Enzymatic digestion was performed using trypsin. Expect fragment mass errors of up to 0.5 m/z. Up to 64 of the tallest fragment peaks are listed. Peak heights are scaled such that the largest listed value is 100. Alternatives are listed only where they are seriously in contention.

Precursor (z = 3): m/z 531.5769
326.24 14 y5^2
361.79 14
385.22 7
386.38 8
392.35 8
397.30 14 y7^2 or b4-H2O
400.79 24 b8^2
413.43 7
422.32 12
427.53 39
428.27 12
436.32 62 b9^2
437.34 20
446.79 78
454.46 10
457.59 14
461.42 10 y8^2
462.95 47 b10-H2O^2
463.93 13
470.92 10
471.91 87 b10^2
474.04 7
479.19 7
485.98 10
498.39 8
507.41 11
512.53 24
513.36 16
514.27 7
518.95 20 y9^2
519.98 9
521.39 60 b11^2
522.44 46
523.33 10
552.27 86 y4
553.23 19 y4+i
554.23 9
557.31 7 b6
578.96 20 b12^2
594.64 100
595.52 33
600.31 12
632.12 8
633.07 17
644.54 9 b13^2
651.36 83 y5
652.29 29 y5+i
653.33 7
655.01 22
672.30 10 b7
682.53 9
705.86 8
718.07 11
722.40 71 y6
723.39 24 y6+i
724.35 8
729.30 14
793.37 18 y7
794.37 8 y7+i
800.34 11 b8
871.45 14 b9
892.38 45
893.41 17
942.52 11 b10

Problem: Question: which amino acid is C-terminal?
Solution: Arginine (R).

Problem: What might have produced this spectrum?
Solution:
* GDKNAADQAAVDMMR 99%

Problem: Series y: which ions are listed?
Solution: y4, y5, y6, y7, y8 and y9.

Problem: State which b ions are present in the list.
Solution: b6, b7, b8, b9, b10, b11, b12 and b13.

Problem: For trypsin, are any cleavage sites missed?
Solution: Missed after K3; count 1.

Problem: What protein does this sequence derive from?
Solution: Fructose-1,6-bisphosphatase class II (A0A499Q5H8), residues 103 to 117; number of other genes with the same peptide: 1.